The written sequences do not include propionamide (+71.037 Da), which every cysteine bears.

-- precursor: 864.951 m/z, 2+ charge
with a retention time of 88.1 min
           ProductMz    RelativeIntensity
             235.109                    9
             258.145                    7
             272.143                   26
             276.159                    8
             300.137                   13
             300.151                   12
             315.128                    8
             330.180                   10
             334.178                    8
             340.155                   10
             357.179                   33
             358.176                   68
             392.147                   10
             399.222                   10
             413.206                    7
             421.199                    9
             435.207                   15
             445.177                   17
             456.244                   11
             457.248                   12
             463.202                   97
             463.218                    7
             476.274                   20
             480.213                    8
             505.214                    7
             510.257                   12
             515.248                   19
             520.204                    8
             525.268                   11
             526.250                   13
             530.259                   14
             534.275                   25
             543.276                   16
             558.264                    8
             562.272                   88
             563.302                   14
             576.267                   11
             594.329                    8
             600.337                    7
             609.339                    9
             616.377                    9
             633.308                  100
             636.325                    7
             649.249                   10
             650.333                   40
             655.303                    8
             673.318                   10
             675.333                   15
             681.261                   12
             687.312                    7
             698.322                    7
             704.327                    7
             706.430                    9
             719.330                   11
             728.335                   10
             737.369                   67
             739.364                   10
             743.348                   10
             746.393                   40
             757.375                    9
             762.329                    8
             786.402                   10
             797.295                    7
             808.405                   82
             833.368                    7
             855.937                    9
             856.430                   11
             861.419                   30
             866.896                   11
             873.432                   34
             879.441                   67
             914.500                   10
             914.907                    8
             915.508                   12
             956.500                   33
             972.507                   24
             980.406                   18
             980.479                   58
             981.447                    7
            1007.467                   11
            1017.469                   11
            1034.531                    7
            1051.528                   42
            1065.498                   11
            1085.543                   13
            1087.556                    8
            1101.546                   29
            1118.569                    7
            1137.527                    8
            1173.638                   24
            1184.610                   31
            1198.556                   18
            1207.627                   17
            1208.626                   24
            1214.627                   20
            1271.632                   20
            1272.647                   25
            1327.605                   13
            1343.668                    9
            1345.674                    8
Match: SIGQEIEVSLYTFDK
How sure: probable
Modified residues: none
Formula: C78H121N17O27
Monoisotopic mass: 1727.8618 Da
Matched intensity: 12%
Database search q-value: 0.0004
Specificity: one end was not made by the enzyme
Labelled peaks:
- y4, 510.257
- y5, 673.318
- y6, 786.402
- y7, 873.432
- y8, 972.507
- y9, 1101.546
- y10, 1214.627
- y11, 1343.668
- b3, 258.145
- b5, 515.248
- b7, 757.375
- b8, 856.430
- y5-H2O, 655.303
- b7-H2O, 739.364
- p-H2O²⁺, 855.937

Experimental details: The sample was taken from Homo sapiens. Experimental condition: material: cerebral cortex; clinical group: chronic traumatic encephalopathy; extract: sarkosyl-insoluble fraction. Proteins were cut into peptides with trypsin. Data were collected on timsTOF Pro.